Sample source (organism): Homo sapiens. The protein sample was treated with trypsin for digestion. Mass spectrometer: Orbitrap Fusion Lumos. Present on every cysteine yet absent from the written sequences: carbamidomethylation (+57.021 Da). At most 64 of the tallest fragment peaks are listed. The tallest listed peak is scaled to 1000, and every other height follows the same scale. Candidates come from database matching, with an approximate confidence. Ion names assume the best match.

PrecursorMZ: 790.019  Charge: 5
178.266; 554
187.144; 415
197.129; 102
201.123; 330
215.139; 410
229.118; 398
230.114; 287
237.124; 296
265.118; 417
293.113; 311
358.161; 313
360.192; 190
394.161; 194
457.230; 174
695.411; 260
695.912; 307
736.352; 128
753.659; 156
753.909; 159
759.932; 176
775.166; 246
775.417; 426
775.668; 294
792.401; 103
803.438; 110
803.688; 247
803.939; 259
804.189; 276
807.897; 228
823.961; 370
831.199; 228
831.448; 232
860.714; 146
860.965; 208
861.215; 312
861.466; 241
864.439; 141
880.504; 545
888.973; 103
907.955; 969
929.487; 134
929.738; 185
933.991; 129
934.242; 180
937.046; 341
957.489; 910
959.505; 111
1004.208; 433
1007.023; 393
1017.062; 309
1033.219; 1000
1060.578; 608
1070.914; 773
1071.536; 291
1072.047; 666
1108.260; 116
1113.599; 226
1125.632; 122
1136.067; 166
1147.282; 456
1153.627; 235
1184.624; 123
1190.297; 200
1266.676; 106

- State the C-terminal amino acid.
  It is arginine (R).

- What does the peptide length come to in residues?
  Residue count: 33.

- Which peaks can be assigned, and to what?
  m/z 187.144: a2
m/z 197.129: b2-H2O
m/z 201.123: internal-IS
m/z 215.139: b2
m/z 230.114: internal-TQ
m/z 237.124: internal-TY-CO
m/z 265.118: internal-TY
m/z 293.113: internal-YE
m/z 360.192: b3-H2O
m/z 394.161: internal-TYE
m/z 695.411: y11^2+
m/z 695.912: y11^2+ 13C
m/z 736.352: b6
m/z 759.932: y12^2+
m/z 823.961: y13^2+
m/z 864.439: b15^2+
m/z 880.504: y14^2+
m/z 937.046: y15^2+
m/z 957.489: b17^2+
m/z 1004.208: y25^3+
m/z 1017.062: y16^2+
m/z 1033.219: y26^3+
m/z 1060.578: y17^2+
m/z 1070.914: y27^3+
m/z 1113.599: y28^3+
m/z 1147.282: y29^3+
m/z 1153.627: y19^2+
m/z 1190.297: y30^3+
m/z 1266.676: y21^2+

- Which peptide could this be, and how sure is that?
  {"ITYETQISPRPQPESVSCILQEPKRNLAFFQLR": 0.99}